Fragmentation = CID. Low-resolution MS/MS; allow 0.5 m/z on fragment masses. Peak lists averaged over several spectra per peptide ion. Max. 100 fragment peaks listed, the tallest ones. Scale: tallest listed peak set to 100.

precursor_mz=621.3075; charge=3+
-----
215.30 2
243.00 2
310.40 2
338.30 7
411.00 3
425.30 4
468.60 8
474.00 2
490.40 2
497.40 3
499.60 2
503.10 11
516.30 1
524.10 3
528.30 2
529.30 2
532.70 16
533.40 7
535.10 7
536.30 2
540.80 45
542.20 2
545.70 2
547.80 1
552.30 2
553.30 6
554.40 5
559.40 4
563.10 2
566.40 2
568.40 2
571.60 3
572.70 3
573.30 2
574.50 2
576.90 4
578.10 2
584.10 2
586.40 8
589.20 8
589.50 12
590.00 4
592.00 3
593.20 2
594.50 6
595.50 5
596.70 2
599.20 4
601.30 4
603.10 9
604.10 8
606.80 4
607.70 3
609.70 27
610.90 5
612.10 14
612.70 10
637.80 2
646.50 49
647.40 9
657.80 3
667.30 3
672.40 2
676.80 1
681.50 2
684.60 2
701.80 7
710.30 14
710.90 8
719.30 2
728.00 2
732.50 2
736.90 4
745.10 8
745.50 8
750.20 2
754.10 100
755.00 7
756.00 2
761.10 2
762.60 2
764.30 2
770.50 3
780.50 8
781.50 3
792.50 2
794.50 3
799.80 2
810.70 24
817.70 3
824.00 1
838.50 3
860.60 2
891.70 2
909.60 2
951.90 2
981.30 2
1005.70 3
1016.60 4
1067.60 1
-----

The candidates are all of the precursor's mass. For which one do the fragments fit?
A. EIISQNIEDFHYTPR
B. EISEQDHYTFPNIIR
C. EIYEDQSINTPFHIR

Answer: A (EIISQNIEDFHYTPR). Matched b and y ions per candidate: 12 for A, 6 for B and 8 for C.

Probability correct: 99%
Peak identities:
ion	m/z
y7(2+)	468.60
y8(2+) +E	532.70
y9(2+) +I	589.50
y10(2+) +N	646.50
y11(2+) +Q	710.30
y12(2+) +S	754.10
y12(3+)	503.10
y13(2+) +I	810.70
y13(3+)	540.80
b5-H2O	553.30
b6-H2O	667.30